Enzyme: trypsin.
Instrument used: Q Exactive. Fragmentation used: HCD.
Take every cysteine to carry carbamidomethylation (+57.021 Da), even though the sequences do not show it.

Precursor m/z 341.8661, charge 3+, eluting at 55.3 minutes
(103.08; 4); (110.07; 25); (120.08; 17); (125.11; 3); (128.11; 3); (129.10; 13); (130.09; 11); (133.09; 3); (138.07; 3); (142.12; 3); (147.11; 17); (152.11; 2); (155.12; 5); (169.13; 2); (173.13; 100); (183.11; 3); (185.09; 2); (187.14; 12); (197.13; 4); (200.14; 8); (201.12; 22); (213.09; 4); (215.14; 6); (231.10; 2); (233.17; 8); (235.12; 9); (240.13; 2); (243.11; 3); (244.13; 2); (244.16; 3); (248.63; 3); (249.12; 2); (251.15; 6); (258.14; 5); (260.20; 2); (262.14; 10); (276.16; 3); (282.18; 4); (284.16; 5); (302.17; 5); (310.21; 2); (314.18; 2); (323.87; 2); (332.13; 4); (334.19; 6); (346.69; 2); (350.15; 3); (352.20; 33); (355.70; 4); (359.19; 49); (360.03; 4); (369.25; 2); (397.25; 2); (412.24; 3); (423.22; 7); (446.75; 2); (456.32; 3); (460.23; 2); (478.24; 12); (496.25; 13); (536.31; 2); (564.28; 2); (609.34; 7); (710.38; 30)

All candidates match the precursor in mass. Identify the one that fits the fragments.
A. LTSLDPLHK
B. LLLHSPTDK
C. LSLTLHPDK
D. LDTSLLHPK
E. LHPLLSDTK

Pick C, LSLTLHPDK. Counting the matched b and y ions gives 4 for A, 2 for B, 10 for C, 2 for D and 2 for E.

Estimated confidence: confident
Peak assignments: 110.07 = immonium H, 129.10 = y1-H2O, 130.09 = y1-NH3, 147.11 = y1, 173.13 = a2, 183.11 = b2-H2O, 185.09 = internal PD-CO, 187.14 = internal LT-CO, 197.13 = internal LT-H2O, 201.12 = b2, 213.09 = internal PD, 215.14 = internal LT, 235.12 = internal HP, 244.13 = y2-H2O, 248.63 = y4++, 251.15 = internal LH, 262.14 = y2, 284.16 = internal SLT-H2O, 302.17 = internal SLT, 334.19 = internal TLH-H2O, 346.69 = y6-H2O++, 350.15 = internal HPD, 352.20 = internal TLH, 355.70 = y6++, 359.19 = y3, 397.25 = b4-H2O, 412.24 = y7++, 446.75 = y8-H2O++, 478.24 = y4-H2O, 496.25 = y4, 609.34 = y5, 710.38 = y6